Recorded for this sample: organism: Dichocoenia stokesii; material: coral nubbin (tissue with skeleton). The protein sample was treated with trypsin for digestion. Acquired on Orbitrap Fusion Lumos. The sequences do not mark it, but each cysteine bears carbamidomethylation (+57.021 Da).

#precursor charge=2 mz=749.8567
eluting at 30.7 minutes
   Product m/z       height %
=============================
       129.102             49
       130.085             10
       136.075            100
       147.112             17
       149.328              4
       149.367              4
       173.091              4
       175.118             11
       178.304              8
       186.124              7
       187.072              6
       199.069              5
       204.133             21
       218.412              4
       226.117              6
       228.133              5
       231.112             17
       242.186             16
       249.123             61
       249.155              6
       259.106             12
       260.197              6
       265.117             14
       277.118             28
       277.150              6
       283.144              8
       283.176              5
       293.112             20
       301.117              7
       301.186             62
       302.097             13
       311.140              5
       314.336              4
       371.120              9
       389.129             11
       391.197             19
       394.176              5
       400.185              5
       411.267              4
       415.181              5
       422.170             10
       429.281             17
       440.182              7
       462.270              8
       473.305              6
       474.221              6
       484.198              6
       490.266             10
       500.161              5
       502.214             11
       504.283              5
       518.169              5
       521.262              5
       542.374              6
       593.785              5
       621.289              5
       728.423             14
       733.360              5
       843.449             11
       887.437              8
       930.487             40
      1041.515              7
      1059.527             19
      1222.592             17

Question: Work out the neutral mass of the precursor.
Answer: By the relation M = (m/z − 1.00728) × 2, M is 1497.699 Da.

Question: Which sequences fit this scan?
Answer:
#1 EFYESDGELKPGK (prob. 99%)

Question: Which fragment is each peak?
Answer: 129.102 (y1-H2O), 130.085 (y1-NH3), 136.075 (immonium Y), 147.112 (y1), 186.124 (y2-H2O), 187.072 (GE internal), 204.133 (y2), 242.186 (LK internal), 249.123 (a2), 259.106 (b2-H2O), 265.117 (YE-CO internal), 277.118 (b2), 283.144 (FY-CO internal), 283.176 (y3-H2O), 293.112 (YE internal), 301.186 (y3), 302.097 (DGE internal), 311.140 (FY internal), 389.129 (ESDG internal), 411.267 (y4-H2O), 415.181 (DGEL internal), 422.170 (b3-H2O), 429.281 (y4), 440.182 (b3), 521.262 (y10-H2O++), 728.423 (y7), 843.449 (y8), 930.487 (y9), 1041.515 (y10-H2O), 1059.527 (y10), 1222.592 (y11)

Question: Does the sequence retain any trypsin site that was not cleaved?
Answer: There are none.

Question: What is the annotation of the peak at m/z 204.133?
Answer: The ion observed at m/z 204.133 is y2. It represents the last 2 residues (GK), charge 1+.

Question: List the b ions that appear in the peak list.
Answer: b2 and b3.